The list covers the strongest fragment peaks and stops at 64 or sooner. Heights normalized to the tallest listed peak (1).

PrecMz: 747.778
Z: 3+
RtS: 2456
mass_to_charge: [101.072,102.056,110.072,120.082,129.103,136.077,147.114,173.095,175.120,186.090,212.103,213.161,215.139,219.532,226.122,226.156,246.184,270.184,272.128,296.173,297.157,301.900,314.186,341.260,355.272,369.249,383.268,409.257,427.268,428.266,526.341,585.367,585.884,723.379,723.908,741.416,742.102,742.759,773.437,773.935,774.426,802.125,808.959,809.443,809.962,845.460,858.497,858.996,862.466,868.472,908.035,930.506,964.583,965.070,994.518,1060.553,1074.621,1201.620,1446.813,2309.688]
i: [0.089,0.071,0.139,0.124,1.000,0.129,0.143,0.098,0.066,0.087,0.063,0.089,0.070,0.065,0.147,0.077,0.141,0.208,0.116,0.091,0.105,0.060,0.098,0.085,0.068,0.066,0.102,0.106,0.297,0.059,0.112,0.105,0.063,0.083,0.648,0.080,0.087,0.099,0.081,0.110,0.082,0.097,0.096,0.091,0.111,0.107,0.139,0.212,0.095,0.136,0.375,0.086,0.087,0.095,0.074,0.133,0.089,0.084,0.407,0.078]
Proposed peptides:
  ANKIVVAVPGGLKDFFPEIVK 99%
Modified residues: none | Formula: C107H173N25O27 | Monoisotopic mass: 2240.2933 Da | Bond coverage: 11 of 20 | Protein: Glycerol-3-phosphate dehydrogenase (DEACI_1302, A0A8S0W7E1) | Protein positions: 116-136 | Organism: Acididesulfobacillus acetoxydans | Measured neutral mass: 2240.312 Da | Residues the ladder does not order: A1-N2, P9-K13, D14-F16, P17-I19
What each peak is:
imm. E 102.056
imm. F 120.082
y1-H2O 129.103
y1 147.114
b2 186.090
int. PGG 212.103
int. IV 213.161
y2 246.184
int. VVA 270.184
b3-H2O 296.173
b3-NH3 297.157
b3 314.186
y3-H2O 341.260
int. IVVA 383.268
b4-H2O 409.257
b4 427.268
b5 526.341
y5 585.367
y13++ 723.908
parent-NH3+++ 742.102
y14++ 773.437
y14++ M+1 773.935
y15++ 808.959
y16++ 858.497
y16++ M+1 858.996
y7-NH3 862.466
y17++ 908.035
y18++ 964.583
y8 994.518
y13 1446.813

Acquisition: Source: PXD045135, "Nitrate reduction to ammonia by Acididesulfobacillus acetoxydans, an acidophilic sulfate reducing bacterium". The sample was prepared from Acididesulfobacillus acetoxydans. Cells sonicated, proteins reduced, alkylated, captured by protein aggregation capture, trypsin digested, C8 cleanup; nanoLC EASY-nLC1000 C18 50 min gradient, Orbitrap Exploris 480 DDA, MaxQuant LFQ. The protein sample was treated with trypsin for digestion. Precursors were fragmented using HCD; instrument: Orbitrap Exploris 480.